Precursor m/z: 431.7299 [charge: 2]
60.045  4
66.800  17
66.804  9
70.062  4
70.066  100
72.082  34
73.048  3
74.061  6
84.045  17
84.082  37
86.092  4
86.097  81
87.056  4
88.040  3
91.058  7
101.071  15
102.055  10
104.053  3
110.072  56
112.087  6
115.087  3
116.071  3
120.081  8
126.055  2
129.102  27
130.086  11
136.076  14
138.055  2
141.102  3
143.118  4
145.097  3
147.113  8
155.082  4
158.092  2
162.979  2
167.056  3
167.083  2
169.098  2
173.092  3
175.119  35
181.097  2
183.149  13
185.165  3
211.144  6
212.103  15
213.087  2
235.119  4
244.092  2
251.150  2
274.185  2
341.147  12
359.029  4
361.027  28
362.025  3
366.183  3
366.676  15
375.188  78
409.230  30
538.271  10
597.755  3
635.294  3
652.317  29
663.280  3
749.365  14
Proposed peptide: LPNEPHR [0.98]
Calculated monoisotopic mass: 861.4457 Da
Error: -0.5 ppm
Cleavages seen: 5 of 6
Source protein: Sarcosine oxidase, beta subunit family protein (MXAN_3963, Q1D5D0)
Organism: Myxococcus xanthus
Order not shown by the fragments: P5-H6
Labelled peaks: 70.066 -> Imm-P, 84.045 -> Imm-E-H2O, 86.097 -> Imm-L/I, 87.056 -> Imm-N, 102.055 -> Imm-E, 110.072 -> Imm-H, 112.087 -> Imm-R-NH3, 158.092 -> y1-NH3, 175.119 -> y1, 183.149 -> a2, 211.144 -> b2, 212.103 -> int. PN, 235.119 -> int. PH, 244.092 -> int. NE, 341.147 -> int. PNE, 366.183 -> y6-H2O++, 366.676 -> y6-NH3++, 375.188 -> y6++, 409.230 -> y3, 538.271 -> y4, 635.294 -> y5-NH3, 652.317 -> y5, 749.365 -> y6

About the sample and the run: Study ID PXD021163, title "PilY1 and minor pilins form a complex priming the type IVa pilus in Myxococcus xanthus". The analysed material came from Myxococcus xanthus DK 1622. The sample: strain: DK1622 derivative. Digestion of the proteins employed trypsin. What were the spectra measured on? Q Exactive.